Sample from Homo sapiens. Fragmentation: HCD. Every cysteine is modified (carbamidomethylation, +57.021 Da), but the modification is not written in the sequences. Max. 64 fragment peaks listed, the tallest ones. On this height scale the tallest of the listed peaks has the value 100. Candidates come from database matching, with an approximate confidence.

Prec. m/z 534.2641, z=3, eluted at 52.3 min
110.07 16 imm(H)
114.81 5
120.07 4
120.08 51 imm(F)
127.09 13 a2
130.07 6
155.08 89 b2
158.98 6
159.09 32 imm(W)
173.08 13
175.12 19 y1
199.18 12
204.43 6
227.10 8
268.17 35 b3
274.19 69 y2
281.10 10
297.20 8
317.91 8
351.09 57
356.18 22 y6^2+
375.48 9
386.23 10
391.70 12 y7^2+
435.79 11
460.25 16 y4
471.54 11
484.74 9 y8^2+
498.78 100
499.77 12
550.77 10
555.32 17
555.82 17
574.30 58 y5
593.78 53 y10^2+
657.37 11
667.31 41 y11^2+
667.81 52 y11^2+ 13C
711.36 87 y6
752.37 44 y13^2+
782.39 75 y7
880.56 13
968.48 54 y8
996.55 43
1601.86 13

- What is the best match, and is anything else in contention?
  1. PGLFSMWAHNGEVR (prob. 99%)

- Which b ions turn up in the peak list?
  b2 and b3.